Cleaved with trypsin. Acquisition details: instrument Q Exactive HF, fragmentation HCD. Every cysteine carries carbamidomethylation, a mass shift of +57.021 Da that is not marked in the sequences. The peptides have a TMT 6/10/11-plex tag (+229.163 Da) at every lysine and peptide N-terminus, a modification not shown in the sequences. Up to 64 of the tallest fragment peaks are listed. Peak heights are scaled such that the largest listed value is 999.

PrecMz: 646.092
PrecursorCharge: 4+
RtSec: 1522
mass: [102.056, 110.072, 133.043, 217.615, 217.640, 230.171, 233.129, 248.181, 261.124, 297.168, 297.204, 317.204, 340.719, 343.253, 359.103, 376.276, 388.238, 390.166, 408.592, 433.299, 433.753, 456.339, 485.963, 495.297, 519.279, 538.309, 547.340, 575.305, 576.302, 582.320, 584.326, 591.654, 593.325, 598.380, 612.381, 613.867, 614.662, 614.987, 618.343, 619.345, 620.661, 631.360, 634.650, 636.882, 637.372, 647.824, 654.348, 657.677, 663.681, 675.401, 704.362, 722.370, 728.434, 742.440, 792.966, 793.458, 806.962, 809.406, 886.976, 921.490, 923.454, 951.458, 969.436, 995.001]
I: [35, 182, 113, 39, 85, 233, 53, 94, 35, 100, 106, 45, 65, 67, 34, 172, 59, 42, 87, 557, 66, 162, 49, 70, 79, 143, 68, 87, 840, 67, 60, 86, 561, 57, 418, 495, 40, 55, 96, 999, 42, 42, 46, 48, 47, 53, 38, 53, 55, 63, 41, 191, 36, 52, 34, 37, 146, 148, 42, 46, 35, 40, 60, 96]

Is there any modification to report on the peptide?
None to report.

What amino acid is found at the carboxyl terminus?
K, that is, lysine.

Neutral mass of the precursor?
2580.339 Da, the result of (m/z minus 1.00728) times 4.

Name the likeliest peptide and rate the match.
{"IIHSGEKPYECSECGK": "confident, 99%"}

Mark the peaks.
102.056 [immonium E] | 110.072 [immonium H] | 133.043 [immonium C(cam)] | 230.171 [cleaved tag] | 233.129 [PY-CO internal] | 261.124 [PY internal] | 297.168 [y3++] | 297.204 [b3++] | 340.719 [b4++] | 343.253 [b1] | 376.276 [y1] | 390.166 [PYE internal] | 408.592 [b7+++] | 433.299 [y2] | 433.753 [b6++] | 456.339 [b2] | 495.297 [b9+++] | 538.309 [b10+++] | 576.302 [y3-NH3] | 591.654 [b11+++] | 593.325 [y3] | 612.381 [b7++] | 620.661 [b12+++] | 631.360 [SGEK internal] | 634.650 [y12+++] | 663.681 [b13+++] | 704.362 [y4-H2O] | 722.370 [y4] | 742.440 [b9++] | 806.962 [b10++] | 809.406 [y5] | 886.976 [b11++] | 921.490 [b12-H2O++] | 951.458 [y12++] | 969.436 [y6] | 995.001 [b13++]

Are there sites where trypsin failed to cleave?
None.

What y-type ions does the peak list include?
y1, y2, y3, y4, y5, y6 and y12.